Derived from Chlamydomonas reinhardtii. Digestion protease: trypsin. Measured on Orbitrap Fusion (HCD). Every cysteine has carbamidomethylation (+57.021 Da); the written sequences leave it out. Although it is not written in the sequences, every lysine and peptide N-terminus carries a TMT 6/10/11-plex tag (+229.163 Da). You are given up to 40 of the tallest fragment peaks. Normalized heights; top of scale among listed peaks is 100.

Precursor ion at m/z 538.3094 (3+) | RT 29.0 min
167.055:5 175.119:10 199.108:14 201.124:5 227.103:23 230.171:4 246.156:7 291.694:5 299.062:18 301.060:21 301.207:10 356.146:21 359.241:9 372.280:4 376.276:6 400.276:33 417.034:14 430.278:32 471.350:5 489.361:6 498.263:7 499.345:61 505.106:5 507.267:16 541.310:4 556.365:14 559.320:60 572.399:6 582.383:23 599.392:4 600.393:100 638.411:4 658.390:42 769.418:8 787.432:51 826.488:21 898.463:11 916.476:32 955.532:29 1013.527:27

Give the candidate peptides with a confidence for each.
AVVTPEEVEALAR
How sure: near certain
Alternative assignments: none

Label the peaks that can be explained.
175.12,y1
199.11,int. TP
201.12,int. VT
227.10,int. PE
230.17,whole tag
246.16,y2
301.21,b1
356.15,int. PEE
359.24,y3
372.28,a2
400.28,b2
430.28,y4
471.35,a3
498.26,y9-H2O 2+
499.35,b3
507.27,y9 2+
541.31,y5-H2O
559.32,y5
572.40,a4
582.38,b4-H2O
600.39,b4
658.39,y6
769.42,y7-H2O
787.43,y7
826.49,b6
898.46,y8-H2O
916.48,y8
955.53,b7
1013.53,y9

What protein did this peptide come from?
Uncharacterized protein (CHLRE_06g262850v5, A8HX77), residues 130 to 142.

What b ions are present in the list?
b1, b2, b3, b4, b6 and b7.

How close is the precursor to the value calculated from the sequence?
Calculation gives m/z 538.3084, hence an error of +1.8 ppm.